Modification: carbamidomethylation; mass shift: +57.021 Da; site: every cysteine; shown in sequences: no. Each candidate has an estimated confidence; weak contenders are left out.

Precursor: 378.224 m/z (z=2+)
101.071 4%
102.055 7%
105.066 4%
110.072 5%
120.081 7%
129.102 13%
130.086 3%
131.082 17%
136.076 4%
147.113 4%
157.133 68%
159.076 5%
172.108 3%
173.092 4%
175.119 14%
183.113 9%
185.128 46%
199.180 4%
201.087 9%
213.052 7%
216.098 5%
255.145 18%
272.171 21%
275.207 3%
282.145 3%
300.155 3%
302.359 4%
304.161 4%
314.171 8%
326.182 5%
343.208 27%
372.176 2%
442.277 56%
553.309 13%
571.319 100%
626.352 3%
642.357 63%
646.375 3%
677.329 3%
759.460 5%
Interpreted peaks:
571.32 → y5
157.13 → a2
642.36 → y6
442.28 → y4
185.13 → b2
343.21 → y3
272.17 → y2
255.15 → y2-NH3
175.12 → y1
553.31 → y5-H2O
201.09 → int(AE)
314.17 → b3
102.06 → E immonium
326.18 → y3-NH3
173.09 → int(AE-CO)
282.15 → int(AEV-H2O)
300.16 → int(AEV)
Assignment: LAEVAPR - near certain
Backbone bonds with an ion: 6 of 6; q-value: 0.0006; Measured neutral mass: 754.433 Da; Residues the ladder does not order: none

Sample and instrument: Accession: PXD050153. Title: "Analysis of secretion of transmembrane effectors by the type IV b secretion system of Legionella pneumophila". Material from Legionella pneumophila was analysed. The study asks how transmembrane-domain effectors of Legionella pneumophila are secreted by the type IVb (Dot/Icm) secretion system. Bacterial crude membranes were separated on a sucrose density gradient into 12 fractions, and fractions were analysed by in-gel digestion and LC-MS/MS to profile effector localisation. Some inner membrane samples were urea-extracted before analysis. The peptides result from digestion with trypsin. Which instrument and fragmentation? Q Exactive and HCD.